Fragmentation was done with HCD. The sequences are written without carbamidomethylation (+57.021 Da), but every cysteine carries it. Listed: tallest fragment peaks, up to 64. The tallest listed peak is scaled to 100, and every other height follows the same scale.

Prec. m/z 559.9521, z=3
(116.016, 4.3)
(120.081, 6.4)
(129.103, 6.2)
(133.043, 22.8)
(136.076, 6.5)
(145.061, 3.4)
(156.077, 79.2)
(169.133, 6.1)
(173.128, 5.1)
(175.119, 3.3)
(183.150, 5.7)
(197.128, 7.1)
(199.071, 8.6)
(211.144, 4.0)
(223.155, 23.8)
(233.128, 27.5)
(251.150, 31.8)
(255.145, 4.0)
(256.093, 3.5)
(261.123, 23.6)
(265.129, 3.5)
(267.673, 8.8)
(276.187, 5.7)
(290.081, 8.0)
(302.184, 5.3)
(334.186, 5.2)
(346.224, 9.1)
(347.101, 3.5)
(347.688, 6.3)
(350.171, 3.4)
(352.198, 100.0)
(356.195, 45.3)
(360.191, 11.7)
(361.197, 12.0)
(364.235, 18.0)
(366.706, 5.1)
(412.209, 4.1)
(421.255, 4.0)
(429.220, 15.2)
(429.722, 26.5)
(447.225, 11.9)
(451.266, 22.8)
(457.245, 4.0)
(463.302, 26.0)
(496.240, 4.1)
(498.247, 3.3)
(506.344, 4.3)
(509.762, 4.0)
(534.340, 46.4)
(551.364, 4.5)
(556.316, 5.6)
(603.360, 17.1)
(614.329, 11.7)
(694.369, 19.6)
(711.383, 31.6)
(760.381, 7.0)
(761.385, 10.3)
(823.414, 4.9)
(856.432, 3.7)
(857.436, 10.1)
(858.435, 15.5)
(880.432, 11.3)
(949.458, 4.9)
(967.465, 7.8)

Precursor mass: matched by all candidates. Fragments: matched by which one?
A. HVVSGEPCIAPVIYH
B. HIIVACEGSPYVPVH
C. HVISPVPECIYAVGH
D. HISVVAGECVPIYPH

Answer: B (HIIVACEGSPYVPVH). Count of matched b and y ions: 1 for A, 18 for B, 1 for C and 2 for D.

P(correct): 0.99
Peak annotations: immonium C(cam) 133.043, immonium Y 136.076, internal GS 145.061, y1 156.077, internal VP-28 169.133, internal VP 197.128, a2 223.155, internal PY-28 233.128, b2 251.150, y2 255.145, internal PY 261.123, b5^2+ 267.673, internal CE 290.081, y3-18 334.186, b3-18 346.224, internal CEG 347.101, b6^2+ 347.688, y3 352.198, y6^2+ 356.195, internal PYV 360.191, b3 364.235, b7^2+ 412.209, internal SPYV 447.225, y4 451.266, internal PYVP 457.245, b4 463.302, a5 506.344, b5 534.340, internal PYVPV 556.316, y5 614.329, b6 694.369, y6 711.383, b7 823.414, b8 880.432, b9-18 949.458, b9 967.465